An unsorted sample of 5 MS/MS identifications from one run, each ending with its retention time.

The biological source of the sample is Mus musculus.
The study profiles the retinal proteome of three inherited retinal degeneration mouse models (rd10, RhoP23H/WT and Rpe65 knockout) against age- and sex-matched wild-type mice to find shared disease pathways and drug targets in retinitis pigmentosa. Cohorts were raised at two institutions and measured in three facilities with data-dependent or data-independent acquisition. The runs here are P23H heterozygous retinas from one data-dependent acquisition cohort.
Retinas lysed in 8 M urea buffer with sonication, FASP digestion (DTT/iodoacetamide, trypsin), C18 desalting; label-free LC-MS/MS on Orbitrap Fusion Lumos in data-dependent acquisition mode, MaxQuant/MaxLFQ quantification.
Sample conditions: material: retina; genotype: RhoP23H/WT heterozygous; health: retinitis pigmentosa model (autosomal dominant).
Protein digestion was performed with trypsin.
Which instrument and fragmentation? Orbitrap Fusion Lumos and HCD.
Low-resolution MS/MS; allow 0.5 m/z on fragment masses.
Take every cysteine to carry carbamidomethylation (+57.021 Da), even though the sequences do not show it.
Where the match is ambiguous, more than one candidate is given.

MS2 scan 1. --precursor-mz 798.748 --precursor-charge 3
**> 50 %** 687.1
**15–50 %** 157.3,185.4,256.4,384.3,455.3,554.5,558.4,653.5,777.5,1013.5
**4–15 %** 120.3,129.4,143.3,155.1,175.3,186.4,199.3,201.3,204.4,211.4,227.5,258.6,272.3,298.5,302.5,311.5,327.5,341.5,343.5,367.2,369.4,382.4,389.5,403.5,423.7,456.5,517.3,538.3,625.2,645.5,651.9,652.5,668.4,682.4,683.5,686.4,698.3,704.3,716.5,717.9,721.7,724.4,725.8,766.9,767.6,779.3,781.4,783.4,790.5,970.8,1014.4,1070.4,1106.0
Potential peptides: {"ALALSGPNVDLMHQAVPYSSAPR": 0.99}
Fragment matches: 175.3 is y(1); 272.3 is y(2); 343.5 is y(3); 777.5 is y(7); 1013.5 is y(19)(2+); 1070.4 is y(20)(2+); 1106.0 is y(21)(2+); 185.4 is b(2); 256.4 is b(3); 369.4 is b(4); 157.3 is a(2); 724.4 is b(14)(2+) or b(8)
RT (min): 63.4

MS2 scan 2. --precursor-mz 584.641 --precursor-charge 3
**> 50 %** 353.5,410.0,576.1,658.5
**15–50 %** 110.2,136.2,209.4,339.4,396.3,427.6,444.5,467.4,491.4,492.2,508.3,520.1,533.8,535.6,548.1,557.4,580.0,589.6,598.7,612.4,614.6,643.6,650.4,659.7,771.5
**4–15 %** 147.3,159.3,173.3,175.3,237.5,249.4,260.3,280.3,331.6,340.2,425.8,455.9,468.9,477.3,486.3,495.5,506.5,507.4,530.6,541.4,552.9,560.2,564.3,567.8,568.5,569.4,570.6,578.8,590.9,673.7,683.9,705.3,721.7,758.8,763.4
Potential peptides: {"HVDDTHLYITIPTAR": 0.99}
Fragment matches: 175.3 is y(1); 444.5 is y(4); 557.4 is y(5); 658.5 is y(6); 771.5 is y(7); 643.6 is y(11)(2+); 758.8 is y(13)(2+); 705.3 is b(6); 353.5 is b(6)(2+); 410.0 is b(7)(2+); 491.4 is b(8)(2+); 548.1 is b(9)(2+); 598.7 is b(10)(2+); 589.6 is b(10)-H2O(2+); 136.2 is immonium Y
RT (min): 52.4

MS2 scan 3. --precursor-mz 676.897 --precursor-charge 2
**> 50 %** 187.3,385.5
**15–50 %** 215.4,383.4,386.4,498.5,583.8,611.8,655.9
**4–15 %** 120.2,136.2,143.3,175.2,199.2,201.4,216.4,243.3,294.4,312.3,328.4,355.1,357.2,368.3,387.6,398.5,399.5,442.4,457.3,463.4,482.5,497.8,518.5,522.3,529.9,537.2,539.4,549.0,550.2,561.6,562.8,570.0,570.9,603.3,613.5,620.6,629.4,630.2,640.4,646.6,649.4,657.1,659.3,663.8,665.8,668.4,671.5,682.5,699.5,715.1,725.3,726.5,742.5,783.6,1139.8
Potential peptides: {"DVLENK(+43.01)LLPLR": 0.90}
Fragment matches: 175.2 is y(1); 385.5 is y(3); 498.5 is y(4); 611.8 is y(5); 570.0 is y(9)(2+); 215.4 is b(2); 328.4 is b(3); 457.3 is b(4); 742.5 is b(6); 368.3 is y(3)-NH3; 187.3 is a(2); 386.4 is y(3) M+1
RT (min): 72.5

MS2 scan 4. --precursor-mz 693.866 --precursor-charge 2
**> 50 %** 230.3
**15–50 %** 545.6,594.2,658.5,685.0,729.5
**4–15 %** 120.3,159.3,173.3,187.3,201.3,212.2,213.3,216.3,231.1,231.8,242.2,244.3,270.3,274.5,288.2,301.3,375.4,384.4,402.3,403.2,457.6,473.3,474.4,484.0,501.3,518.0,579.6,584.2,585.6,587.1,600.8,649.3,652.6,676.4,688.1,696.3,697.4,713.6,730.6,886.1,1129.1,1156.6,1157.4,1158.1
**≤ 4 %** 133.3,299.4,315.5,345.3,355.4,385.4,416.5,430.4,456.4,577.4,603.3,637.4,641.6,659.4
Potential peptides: {"AASGEELALAVAER": 0.95}
Fragment matches: 375.4 is y(3); 474.4 is y(4); 579.6 is y(11)(2+); 230.3 is b(3); 416.5 is b(5); 456.4 is y(4)-H2O; 212.2 is b(3)-H2O; 213.3 is b(3)-NH3; 545.6 is y(5) or b(6); 658.5 is y(6) or b(7); 729.5 is b(8) or y(7); 685.0 is parent-H2O(2+)
RT (min): 56.2

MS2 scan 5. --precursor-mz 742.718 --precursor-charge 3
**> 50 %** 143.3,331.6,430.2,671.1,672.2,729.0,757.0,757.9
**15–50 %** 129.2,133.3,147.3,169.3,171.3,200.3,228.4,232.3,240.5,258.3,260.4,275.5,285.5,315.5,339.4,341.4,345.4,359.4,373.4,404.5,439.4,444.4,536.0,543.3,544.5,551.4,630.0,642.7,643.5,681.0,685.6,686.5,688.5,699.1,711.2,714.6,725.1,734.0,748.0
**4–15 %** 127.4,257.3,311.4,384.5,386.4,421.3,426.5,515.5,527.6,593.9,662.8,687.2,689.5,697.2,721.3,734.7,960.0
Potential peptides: {"AVCVLK(+43.01)GDGPVQGTIHFEQK": 0.90}
Fragment matches: 147.3 is y(1); 404.5 is y(3); 551.4 is y(4); 688.5 is y(5); 593.9 is y(10)(2+); 642.7 is y(11)(2+); 671.1 is y(12)(2+); 757.0 is y(14)(2+); 171.3 is b(2); 430.2 is b(4); 543.3 is b(5); 714.6 is b(6); 662.8 is b(13)(2+); 129.2 is y(1)-H2O; 257.3 is y(2)-H2O; 143.3 is a(2); 386.4 is b(7)(2+) or y(3)-H2O; 686.5 is y(18)(3+) or a(6); 689.5 is y(5) M+1
RT (min): 55.9